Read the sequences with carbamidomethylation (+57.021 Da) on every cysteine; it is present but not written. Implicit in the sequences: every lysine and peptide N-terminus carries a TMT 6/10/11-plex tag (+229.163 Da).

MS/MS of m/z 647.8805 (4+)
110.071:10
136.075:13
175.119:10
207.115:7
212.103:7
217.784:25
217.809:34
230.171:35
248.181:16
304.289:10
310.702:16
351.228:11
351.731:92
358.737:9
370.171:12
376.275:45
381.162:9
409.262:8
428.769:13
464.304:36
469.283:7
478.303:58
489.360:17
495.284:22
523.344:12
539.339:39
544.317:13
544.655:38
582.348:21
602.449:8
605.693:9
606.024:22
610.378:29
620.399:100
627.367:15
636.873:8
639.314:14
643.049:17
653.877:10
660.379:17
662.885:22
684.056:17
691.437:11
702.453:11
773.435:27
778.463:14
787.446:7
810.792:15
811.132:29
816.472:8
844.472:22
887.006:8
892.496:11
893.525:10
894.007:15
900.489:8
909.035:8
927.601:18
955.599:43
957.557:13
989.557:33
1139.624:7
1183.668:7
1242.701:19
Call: KETACKPEIAYAYK (high)
Error: +2.8 ppm
Matched intensity: 30%
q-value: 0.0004
Marked peaks:
376.275	y1
539.339	y2
610.378	y3
773.435	y4
844.472	y5
957.557	y6
1183.668	y8
358.737	b2(2+)
409.262	b3(2+)
469.283	b6(3+)
816.472	b8(2+)
544.655	b8(3+)
582.348	b9(3+)
606.024	b10(3+)
660.379	b11(3+)
684.056	b12(3+)
136.075	Imm-Y
230.171	intact tag
Probable co-eluting peptide: KDPGVPNSAPFK [z=3] - y2 523.344, y3 620.399, y4 691.437, b2 702.453, y5 778.463, b5 955.599, y7 989.557, y10 1242.701

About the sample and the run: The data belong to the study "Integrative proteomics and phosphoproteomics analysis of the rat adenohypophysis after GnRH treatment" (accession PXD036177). Sample origin: Rattus norvegicus. Experimental condition: material: adenohypophysis; multiplexed conditions: negative control and GnRH (gonadorelin) treated. Proteolysis was carried out with trypsin. Fragment spectra were generated by HCD and measured on Q Exactive HF.